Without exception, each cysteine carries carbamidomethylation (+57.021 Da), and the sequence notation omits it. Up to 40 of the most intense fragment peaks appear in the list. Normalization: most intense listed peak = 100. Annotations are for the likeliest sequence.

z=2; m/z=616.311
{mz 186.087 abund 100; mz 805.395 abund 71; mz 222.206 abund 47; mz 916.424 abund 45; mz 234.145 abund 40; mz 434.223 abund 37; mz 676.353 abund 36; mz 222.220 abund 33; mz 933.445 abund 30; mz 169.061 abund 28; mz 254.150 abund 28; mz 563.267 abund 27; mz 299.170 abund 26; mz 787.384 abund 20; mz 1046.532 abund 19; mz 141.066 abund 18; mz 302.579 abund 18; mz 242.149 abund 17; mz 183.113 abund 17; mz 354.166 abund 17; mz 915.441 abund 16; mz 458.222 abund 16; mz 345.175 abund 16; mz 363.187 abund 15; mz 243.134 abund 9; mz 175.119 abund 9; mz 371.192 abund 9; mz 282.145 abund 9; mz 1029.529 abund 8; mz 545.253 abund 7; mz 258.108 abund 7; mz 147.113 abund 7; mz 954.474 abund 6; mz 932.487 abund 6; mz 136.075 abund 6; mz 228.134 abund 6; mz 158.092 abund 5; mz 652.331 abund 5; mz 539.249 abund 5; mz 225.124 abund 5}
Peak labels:
ion	m/z
y1	147.113
a2	158.092
b2-NH3	169.061
b2	186.087
EL-H2O internal	225.124
NL internal	228.134
y2	234.145
LQ internal	242.149
EL internal	243.134
QE internal	258.108
b3-NH3	282.145
b3	299.170
y3-H2O	345.175
y3	363.187
LQE internal	371.192
y4	434.223
y8-H2O(2+)	458.222
b5-NH3	539.249
y5-H2O	545.253
y5	563.267
b6-NH3	652.331
y6	676.353
y7-H2O	787.384
y7	805.395
y8-H2O	915.441
y8-NH3	916.424
y8	933.445
y9	1046.532
Proposed peptide: ANLQELEAESK - 0.99
Modified residues: none | Molecular formula: C51H86N14O21 | Monoisotopic mass: 1230.6092 Da | Matched intensity: 75% | Cleavages seen: 9 of 10 | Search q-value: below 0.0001 | Protein match: Cellulose synthase-like protein E1 (KK1_006106, A0A151U2F3) | Location: 408-418 | Protein's organism: Cajanus cajan | Neutral mass: 1230.607 Da | Residues the ladder does not order: A1-N2

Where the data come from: Material from Cajanus cajan was analysed. Conditions of this sample: material: leaf. The peptides come from proteins digested with trypsin. The spectra were recorded on Q Exactive HF.